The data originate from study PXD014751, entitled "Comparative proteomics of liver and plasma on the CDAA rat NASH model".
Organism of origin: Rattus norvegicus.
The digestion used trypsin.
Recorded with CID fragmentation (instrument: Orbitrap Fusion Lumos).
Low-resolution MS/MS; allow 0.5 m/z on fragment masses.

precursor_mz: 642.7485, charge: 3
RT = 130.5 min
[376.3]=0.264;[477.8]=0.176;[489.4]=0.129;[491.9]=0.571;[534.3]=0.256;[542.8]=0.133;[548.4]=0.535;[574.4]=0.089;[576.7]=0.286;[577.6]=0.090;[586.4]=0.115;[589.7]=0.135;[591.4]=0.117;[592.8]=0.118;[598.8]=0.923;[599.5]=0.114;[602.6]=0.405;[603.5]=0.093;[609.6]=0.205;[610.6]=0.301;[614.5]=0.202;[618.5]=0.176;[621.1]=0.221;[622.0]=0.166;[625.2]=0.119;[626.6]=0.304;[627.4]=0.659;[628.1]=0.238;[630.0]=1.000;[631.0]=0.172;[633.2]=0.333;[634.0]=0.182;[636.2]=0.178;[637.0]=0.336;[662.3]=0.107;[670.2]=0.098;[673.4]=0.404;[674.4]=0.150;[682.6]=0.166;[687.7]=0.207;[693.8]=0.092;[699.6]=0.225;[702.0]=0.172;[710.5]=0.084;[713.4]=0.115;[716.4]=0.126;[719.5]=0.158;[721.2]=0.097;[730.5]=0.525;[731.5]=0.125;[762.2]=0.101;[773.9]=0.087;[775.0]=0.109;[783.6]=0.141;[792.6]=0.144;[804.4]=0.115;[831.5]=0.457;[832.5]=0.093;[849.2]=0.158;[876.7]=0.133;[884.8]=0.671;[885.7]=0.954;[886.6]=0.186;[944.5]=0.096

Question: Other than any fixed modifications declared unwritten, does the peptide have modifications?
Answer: Yes, the peptide carries a TMT 6/10/11-plex tag on the N-terminus, a TMT 6/10/11-plex tag on K2 and a TMT 6/10/11-plex tag on K12.

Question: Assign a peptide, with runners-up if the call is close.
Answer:
1. [TMT6plex]-LK[TMT6plex]GPQITGPSLK[TMT6plex] (confident)

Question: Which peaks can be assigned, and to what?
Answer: 376.3 (y1 +K[TMT6plex]), 489.4 (y2 +L), 673.4 (y4 +PS), 730.5 (y5 +G), 831.5 (y6 +T), 944.5 (y7 +I), 792.6 (y11 2+), 491.9 (b5 2+), 548.4 (b6 2+ +I), 598.8 (b7 2+ +T), 627.4 (b8 2+ +G), 719.5 (b10 2+ +PS), 713.4 (y5-NH3), 682.6 (b2-H2O), 637.0 (prec-H2O 3+), 674.4 (y4 isotope), 731.5 (y5 isotope), 832.5 (y6 isotope)